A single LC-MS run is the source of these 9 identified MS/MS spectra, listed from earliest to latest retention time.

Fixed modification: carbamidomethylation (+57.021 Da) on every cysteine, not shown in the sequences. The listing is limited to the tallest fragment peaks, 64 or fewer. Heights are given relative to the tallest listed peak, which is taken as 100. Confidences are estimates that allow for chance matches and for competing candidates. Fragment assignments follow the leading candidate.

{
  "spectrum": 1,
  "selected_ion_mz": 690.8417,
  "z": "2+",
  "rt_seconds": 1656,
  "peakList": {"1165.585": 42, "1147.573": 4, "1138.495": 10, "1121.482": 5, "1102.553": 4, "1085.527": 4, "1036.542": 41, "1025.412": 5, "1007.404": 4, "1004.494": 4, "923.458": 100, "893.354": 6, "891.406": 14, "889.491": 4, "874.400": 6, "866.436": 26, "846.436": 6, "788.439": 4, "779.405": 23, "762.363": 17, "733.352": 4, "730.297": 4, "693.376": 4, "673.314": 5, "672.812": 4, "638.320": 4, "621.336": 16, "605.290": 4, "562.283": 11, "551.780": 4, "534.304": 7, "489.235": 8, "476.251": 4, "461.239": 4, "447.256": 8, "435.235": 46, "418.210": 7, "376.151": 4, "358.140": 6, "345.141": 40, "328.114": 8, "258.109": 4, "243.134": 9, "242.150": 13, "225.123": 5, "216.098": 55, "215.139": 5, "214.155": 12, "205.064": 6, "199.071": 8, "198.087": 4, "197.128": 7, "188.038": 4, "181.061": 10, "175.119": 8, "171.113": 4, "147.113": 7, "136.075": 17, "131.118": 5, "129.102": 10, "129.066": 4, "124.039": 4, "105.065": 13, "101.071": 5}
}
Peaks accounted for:
m/z 175.119: y1
m/z 435.235: y3
m/z 534.304: y4
m/z 621.336: y5
m/z 779.405: y7
m/z 866.436: y8
m/z 923.458: y9
m/z 1036.542: y10
m/z 1165.585: y11
m/z 216.098: b2
m/z 345.141: b3
m/z 418.210: y3-NH3
m/z 1147.573: y11-H2O
m/z 638.320: y12-H2O²⁺
m/z 198.087: b2-H2O
m/z 199.071: b2-NH3
m/z 328.114: b3-NH3
m/z 171.113: int LG
m/z 197.128: int VP
m/z 215.139: int EL-CO
m/z 225.123: int EL-H2O
m/z 243.134: int EL
m/z 258.109: int QE
m/z 101.071: imm(Q)
m/z 136.075: imm(Y)
Proposed peptides:
#1 SQELGSSASVPYR: confident
Modifications: none
Order not fixed by the main ion series: S1-Q2, S7-A8, P11-Y12

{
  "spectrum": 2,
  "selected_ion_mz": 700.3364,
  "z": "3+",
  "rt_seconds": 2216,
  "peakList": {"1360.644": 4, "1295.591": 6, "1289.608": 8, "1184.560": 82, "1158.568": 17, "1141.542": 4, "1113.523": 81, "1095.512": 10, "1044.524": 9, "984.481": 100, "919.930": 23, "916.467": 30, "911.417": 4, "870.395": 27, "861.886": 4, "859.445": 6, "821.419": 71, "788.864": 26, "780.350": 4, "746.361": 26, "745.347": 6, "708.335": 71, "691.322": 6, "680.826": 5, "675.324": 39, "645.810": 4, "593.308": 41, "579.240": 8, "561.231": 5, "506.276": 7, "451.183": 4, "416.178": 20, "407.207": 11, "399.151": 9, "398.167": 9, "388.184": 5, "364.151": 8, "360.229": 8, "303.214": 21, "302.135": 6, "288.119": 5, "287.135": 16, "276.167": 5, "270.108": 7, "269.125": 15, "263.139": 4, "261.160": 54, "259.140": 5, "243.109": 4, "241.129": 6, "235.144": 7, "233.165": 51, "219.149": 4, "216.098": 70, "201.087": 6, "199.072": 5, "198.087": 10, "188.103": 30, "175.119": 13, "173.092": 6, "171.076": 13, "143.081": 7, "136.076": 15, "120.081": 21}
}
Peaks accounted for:
m/z 175.119: y1
m/z 303.214: y2
m/z 675.324: y5
m/z 746.361: y6
m/z 859.445: y7
m/z 916.467: y8
m/z 1044.524: y9
m/z 1158.568: y10
m/z 1289.608: y11
m/z 1360.644: y12
m/z 680.826: y12²⁺
m/z 745.347: y13²⁺
m/z 788.864: y14²⁺
m/z 870.395: y15²⁺
m/z 919.930: y16²⁺
m/z 261.160: b2
m/z 360.229: b3
m/z 1141.542: y10-NH3
m/z 780.350: y14-NH3²⁺
m/z 861.886: y15-NH3²⁺
m/z 911.417: y16-NH3²⁺
m/z 233.165: a2
m/z 270.108: int SEA-H2O
m/z 288.119: int SEA
m/z 451.183: int YSEA
m/z 120.081: imm(F)
m/z 136.076: imm(Y)
Proposed peptides:
#1 LFVYSEAMNQGLAPCDKR: confident
Modifications: only the fixed ones
Order not fixed by the main ion series: L1-F2, P14-D16
Likely co-fragmented peptide: NTAEYIDSVMTR, charge 2, m/z 700.33; its peaks: b2 216.098, y2 276.167, b3 287.135, y3 407.207, b4 416.178, y4 506.276, b5 579.240, y5 593.308, y6 708.335, y7 821.419, y8 984.481, y9 1113.523, y10 1184.560

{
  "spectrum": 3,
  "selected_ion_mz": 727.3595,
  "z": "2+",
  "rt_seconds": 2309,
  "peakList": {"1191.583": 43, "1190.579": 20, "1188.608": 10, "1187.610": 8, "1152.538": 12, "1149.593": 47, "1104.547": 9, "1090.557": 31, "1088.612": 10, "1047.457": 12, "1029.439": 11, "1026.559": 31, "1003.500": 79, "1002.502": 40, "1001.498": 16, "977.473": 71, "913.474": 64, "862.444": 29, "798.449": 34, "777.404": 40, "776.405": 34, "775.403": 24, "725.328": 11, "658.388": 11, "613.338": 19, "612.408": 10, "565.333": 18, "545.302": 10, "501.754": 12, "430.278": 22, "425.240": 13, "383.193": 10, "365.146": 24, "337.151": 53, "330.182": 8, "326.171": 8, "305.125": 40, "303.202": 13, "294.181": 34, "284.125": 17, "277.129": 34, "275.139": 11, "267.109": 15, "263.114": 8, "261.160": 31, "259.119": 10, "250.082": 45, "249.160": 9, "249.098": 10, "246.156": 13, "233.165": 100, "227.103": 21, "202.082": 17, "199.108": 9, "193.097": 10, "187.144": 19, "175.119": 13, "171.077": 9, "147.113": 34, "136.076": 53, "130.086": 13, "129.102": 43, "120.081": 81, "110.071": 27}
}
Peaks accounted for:
m/z 175.119: y1
m/z 246.156: y2
m/z 430.278: y4
m/z 545.302: y5
m/z 658.388: y6
m/z 862.444: y8
m/z 202.082: b3
m/z 365.146: b4
m/z 798.449: y8-CH4SO
m/z 337.151: a4
m/z 136.076: imm(Y)
Proposed peptides:
#1 SGGYINGM(+15.99)LDAIAR: probable
Modifications: oxidation on M8
Order not fixed by the main ion series: S1-G3, I5-N6, G7-M8, A11-I12

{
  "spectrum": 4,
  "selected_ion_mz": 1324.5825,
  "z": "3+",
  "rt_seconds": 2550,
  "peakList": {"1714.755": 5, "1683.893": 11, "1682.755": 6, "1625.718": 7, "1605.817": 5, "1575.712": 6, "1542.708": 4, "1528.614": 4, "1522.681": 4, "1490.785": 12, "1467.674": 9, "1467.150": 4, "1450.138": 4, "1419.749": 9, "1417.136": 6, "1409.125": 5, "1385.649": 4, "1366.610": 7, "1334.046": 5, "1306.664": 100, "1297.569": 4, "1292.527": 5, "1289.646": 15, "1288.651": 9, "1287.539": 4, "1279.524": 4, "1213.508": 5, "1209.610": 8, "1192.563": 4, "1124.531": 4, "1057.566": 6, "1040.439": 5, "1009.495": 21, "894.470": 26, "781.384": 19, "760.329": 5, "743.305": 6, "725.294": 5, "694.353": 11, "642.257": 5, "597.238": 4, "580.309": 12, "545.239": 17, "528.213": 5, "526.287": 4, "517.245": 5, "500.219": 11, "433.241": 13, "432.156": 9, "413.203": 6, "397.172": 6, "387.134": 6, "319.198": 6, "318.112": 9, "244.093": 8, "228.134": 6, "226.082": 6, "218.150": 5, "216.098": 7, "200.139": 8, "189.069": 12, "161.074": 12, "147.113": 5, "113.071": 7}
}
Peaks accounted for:
m/z 147.113: y1
m/z 218.150: y2
m/z 319.198: y3
m/z 433.241: y4
m/z 580.309: y5
m/z 694.353: y6
m/z 781.384: y7
m/z 894.470: y8
m/z 1009.495: y9
m/z 1209.610: y11
m/z 1306.664: y12
m/z 1419.749: y13
m/z 1490.785: y14
m/z 1605.817: y15
m/z 189.069: b2
m/z 318.112: b3
m/z 432.156: b4
m/z 545.239: b5
m/z 760.329: b7
m/z 200.139: y2-H2O
m/z 1288.651: y12-H2O
m/z 1289.646: y12-NH3
m/z 528.213: b5-NH3
m/z 642.257: b6-NH3
m/z 743.305: b7-NH3
m/z 161.074: a2
m/z 517.245: a5
m/z 216.098: int NT
m/z 226.082: int EN-H2O
m/z 228.134: int NL
m/z 244.093: int EN
m/z 413.203: int PSID
m/z 526.287: int PSIDL
Proposed peptides:
#1 GMENLNTSEVTNM(+15.99)SHM(+15.99)FNHCDALPSIDLSNFNTAK: confident
Modifications: oxidation on M13 and oxidation on M16
Order not fixed by the main ion series: G1-M2, N6-T7, S8-C20, S25-I26

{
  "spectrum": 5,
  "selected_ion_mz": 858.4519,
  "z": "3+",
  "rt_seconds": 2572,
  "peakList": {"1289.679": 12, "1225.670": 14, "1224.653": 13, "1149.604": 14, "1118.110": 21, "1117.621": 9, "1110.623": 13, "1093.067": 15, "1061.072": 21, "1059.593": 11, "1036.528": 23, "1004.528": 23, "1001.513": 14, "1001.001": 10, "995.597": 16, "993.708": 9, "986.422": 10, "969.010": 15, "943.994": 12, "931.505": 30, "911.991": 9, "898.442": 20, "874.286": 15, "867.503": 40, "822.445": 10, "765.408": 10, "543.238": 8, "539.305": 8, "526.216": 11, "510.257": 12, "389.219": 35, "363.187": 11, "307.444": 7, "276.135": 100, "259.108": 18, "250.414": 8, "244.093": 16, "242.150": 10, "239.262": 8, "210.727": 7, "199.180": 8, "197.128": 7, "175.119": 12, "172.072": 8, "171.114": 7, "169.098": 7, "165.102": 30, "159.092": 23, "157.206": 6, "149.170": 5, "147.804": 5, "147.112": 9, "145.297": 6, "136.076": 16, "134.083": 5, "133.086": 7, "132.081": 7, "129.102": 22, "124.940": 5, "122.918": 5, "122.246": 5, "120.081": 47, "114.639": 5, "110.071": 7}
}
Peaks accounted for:
m/z 175.119: y1
m/z 931.505: y8
m/z 1059.593: y9
m/z 765.408: y13²⁺
m/z 1001.001: y17²⁺
m/z 1036.528: y18²⁺
m/z 1093.067: y19²⁺
m/z 1149.604: y20²⁺
m/z 276.135: b2
m/z 389.219: b3
m/z 867.503: y8-CH4SO
m/z 995.597: y9-CH4SO
m/z 1110.623: y10-CH4SO
m/z 969.010: y17-CH4SO²⁺
m/z 1004.528: y18-CH4SO²⁺
m/z 1061.072: y19-CH4SO²⁺
m/z 259.108: b2-NH3
m/z 120.081: imm(F)
Proposed peptides:
#1 FQILADNELQLNDKPM(+15.99)ALQTVR: probable
Modifications: oxidation on M16
Order not fixed by the main ion series: F1-Q2, D6-L9, Q10-D13, P15-V21

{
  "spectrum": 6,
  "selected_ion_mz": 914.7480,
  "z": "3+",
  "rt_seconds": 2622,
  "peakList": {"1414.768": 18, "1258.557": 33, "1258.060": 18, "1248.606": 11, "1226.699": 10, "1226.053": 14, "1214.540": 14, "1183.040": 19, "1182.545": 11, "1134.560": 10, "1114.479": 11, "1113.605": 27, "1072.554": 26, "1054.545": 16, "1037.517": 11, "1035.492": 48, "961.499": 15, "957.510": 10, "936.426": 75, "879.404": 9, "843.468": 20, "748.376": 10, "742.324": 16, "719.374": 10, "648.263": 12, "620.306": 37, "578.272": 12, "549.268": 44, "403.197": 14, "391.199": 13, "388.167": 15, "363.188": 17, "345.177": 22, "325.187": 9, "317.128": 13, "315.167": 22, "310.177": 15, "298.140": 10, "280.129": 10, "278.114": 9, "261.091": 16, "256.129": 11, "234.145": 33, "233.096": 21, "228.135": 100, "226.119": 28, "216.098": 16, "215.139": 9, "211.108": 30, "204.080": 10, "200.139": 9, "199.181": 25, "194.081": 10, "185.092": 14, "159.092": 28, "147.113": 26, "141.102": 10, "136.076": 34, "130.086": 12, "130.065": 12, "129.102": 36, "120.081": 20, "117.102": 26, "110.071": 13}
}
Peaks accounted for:
m/z 147.113: y1
m/z 234.145: y2
m/z 363.188: y3
m/z 549.268: y4
m/z 620.306: y5
m/z 719.374: y6
m/z 879.404: y7
m/z 936.426: y8
m/z 1035.492: y9
m/z 1134.560: y10
m/z 1248.606: y11
m/z 1214.540: y20²⁺
m/z 1258.060: y21²⁺
m/z 228.135: b2
m/z 315.167: b3
m/z 129.102: y1-H2O
m/z 130.086: y1-NH3
m/z 345.177: y3-H2O
m/z 1182.545: y20-CH4SO²⁺
m/z 1226.053: y21-CH4SO²⁺
m/z 211.108: b2-NH3
m/z 298.140: b3-NH3
m/z 200.139: a2
m/z 185.092: int SP
m/z 216.098: int QS
m/z 278.114: int YN
m/z 317.128: int VGC
m/z 388.167: int GCVA
m/z 136.076: imm(Y)
m/z 159.092: imm(W)
m/z 1183.040: y20-CH4SO²⁺ 13C
m/z 1258.557: y21²⁺ 13C
Proposed peptides:
#1 VQSPEGM(+15.99)DREWYNVVGCVAWESK: confident
Modifications: oxidation on M7
Order not fixed by the main ion series: V1-Q2, P4-Y12

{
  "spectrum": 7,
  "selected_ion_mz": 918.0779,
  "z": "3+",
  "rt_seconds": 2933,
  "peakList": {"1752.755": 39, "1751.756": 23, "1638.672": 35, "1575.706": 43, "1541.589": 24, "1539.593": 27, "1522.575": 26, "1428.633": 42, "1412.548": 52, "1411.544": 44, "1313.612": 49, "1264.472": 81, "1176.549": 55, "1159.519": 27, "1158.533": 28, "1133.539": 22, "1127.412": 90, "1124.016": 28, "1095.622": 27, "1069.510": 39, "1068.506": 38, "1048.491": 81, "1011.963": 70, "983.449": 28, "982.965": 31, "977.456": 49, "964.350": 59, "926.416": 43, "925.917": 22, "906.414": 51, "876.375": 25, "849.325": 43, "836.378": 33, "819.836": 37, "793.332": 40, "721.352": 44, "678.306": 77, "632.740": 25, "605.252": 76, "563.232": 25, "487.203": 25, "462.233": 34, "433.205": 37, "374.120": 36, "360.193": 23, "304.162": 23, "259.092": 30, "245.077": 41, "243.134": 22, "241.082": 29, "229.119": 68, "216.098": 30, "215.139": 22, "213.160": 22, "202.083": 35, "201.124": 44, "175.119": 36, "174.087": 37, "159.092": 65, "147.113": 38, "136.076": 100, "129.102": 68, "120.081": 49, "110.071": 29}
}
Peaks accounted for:
m/z 175.119: y1
m/z 304.162: y2
m/z 433.205: y3
m/z 605.252: y5
m/z 849.325: y7
m/z 964.350: y8
m/z 1127.412: y9
m/z 1264.472: y10
m/z 632.740: y10²⁺
m/z 1411.544: y11
m/z 1539.593: y12
m/z 1638.672: y13
m/z 819.836: y13²⁺
m/z 1751.756: y14
m/z 876.375: y14²⁺
m/z 925.917: y15²⁺
m/z 202.083: b2
m/z 1522.575: y12-NH3
m/z 1159.519: y19-H2O²⁺
m/z 983.449: b9-H2O
m/z 174.087: a2
m/z 213.160: int LV
m/z 216.098: int NT
m/z 241.082: int EE-H2O
m/z 245.077: int DE
m/z 259.092: int EE
m/z 374.120: int DEE
m/z 110.071: imm(H)
m/z 120.081: imm(F)
m/z 136.076: imm(Y)
m/z 159.092: imm(W)
m/z 926.416: y15²⁺ 13C
m/z 1412.548: y11 13C
m/z 1752.755: y14 13C
Proposed peptides:
#1 NSNTGEWLVLVQFHYDEDGDEER: confident
Modifications: none
Order not fixed by the main ion series: N1-S2, N3-L8, E17-D18, G19-D20

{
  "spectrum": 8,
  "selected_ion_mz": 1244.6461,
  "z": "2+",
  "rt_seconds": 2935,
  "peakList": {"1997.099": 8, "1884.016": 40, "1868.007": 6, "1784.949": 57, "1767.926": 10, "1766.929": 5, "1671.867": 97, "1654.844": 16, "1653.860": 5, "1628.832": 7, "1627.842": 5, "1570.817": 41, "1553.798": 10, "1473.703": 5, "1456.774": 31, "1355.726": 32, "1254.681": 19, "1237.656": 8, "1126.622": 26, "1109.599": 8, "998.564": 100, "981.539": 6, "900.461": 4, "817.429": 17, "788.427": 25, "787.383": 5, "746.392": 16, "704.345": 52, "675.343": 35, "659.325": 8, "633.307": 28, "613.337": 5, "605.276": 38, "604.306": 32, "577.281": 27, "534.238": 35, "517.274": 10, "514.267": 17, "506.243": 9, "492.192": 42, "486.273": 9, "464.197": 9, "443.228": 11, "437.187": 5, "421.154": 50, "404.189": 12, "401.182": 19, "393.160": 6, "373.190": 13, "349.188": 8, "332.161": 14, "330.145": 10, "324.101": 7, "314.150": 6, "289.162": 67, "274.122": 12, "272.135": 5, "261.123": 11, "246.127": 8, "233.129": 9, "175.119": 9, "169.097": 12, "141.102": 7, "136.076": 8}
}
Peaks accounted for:
m/z 175.119: y1
m/z 289.162: y2
m/z 404.189: y3
m/z 517.274: y4
m/z 604.306: y5
m/z 675.343: y6
m/z 788.427: y7
m/z 998.564: y9
m/z 1126.622: y10
m/z 1254.681: y11
m/z 1355.726: y12
m/z 1456.774: y13
m/z 1570.817: y14
m/z 1671.867: y15
m/z 1784.949: y16
m/z 1884.016: y17
m/z 1997.099: y18
m/z 169.097: b2
m/z 332.161: b3
m/z 492.192: b4
m/z 605.276: b5
m/z 704.345: b6
m/z 817.429: b7
m/z 272.135: y2-NH3
m/z 981.539: y9-NH3
m/z 1109.599: y10-NH3
m/z 1237.656: y11-NH3
m/z 1553.798: y14-NH3
m/z 1653.860: y15-H2O
m/z 1654.844: y15-NH3
m/z 1766.929: y16-H2O
m/z 1767.926: y16-NH3
m/z 314.150: b3-H2O
m/z 900.461: b8-H2O
m/z 1473.703: b13-NH3
m/z 141.102: a2
m/z 464.197: a4
m/z 577.281: a5
m/z 233.129: int PY-CO
m/z 246.127: int CI-CO
m/z 261.123: int PY
m/z 274.122: int CI
m/z 324.101: int YC
m/z 373.190: int CIV
m/z 421.154: int PYC
m/z 437.187: int YCI
m/z 486.273: int CIVI
m/z 534.238: int PYCI
m/z 633.307: int PYCIV
m/z 746.392: int PYCIVI
m/z 136.076: imm(Y)
Proposed peptides:
#1 APYCIVITNTTQQPILASLDNR: confident
Modifications: only the fixed ones
Order not fixed by the main ion series: A1-P2, P14-I15

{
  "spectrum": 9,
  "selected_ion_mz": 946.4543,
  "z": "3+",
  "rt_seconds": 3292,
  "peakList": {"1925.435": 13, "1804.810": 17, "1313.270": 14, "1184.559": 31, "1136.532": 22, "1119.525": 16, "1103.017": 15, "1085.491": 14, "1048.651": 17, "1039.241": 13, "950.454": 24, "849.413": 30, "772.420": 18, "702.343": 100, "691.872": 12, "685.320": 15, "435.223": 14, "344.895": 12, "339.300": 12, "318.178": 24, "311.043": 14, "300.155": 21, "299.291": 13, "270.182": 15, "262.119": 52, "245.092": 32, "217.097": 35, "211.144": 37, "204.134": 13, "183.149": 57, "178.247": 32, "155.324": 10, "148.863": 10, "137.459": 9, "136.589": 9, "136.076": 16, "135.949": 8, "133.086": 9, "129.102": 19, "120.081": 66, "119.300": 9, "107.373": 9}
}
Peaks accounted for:
m/z 204.134: y2
m/z 318.178: y3
m/z 702.343: y7
m/z 849.413: y8
m/z 950.454: y9
m/z 1136.532: y10
m/z 1804.810: y15
m/z 262.119: b2
m/z 129.102: y1-H2O
m/z 685.320: y7-NH3
m/z 1119.525: y10-NH3
m/z 245.092: b2-NH3
m/z 183.149: int PL-CO
m/z 211.144: int PL
m/z 270.182: int GLV
m/z 300.155: int EGL
m/z 120.081: imm(F)
m/z 136.076: imm(Y)
Proposed peptides:
#1 FNPLYEGLVFDYDKWTFPTDANGK: probable
Modifications: none
Order not fixed by the main ion series: F1-N2, P3-V9, F10-K14, P18-A21, G23-K24

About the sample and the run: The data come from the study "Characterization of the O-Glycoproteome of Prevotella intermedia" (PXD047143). The biological material was derived from Prevotella intermedia ATCC 25611 = DSM 20706. The sample: strain: ATCC 25611. Proteolysis was carried out with trypsin. Source instrument: Orbitrap Fusion Lumos.